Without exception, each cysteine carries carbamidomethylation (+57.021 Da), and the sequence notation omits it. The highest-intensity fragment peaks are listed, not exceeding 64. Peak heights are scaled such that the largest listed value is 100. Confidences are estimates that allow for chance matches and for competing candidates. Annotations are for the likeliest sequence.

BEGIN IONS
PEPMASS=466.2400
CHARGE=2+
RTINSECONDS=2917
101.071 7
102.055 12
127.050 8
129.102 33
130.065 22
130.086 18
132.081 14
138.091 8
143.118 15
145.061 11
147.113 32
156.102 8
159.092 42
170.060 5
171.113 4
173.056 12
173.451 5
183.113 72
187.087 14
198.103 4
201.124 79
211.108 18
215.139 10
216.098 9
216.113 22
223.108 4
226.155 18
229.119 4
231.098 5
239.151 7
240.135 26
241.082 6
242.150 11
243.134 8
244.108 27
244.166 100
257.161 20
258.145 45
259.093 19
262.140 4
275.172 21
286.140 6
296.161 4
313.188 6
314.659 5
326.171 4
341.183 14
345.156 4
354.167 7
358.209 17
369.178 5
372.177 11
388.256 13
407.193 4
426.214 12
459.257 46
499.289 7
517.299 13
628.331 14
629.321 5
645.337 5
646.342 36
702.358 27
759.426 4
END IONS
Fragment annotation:
* 147.113 = y1
* 275.172 = y2
* 388.256 = y3
* 517.299 = y4
* 646.342 = y5
* 759.426 = y6
* 173.056 = b2
* 286.140 = b3
* 129.102 = y1-H2O
* 130.086 = y1-NH3
* 257.161 = y2-H2O
* 499.289 = y4-H2O
* 628.331 = y5-H2O
* 629.321 = y5-NH3
* 145.061 = a2
* 258.145 = a3
* 354.167 = int(LEE-H2O)
* 372.177 = int(LEE)
* 101.071 = imm. Q
* 102.055 = imm. E
Sequence: DGLEEIQK
How sure: 99%
Other possibilities: none
Molecular formula: C39H66N10O16; Matched intensity: 30%; Bond coverage: 6 of 7; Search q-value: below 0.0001; Protein: Phosphoglucomutase/phosphomannomutase, alpha/beta/alpha domain II (pgm, D5RAG9); Observed mass: 930.465 Da
Probable second peptide in the scan: EVGWTNPK (2+, m/z 465.74): b2 229.119, y2 244.166, y3 358.209, y4 459.257, y5 645.337, y6 702.358

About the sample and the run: The sample derives from Fusobacterium nucleatum subsp. nucleatum ATCC 23726. Conditions of this sample: strain: ATCC 23726; material: cells; genome: NZ_CP028109.1. Cleaved with trypsin. Tandem mass spectra were obtained on Orbitrap Fusion by means of HCD fragmentation.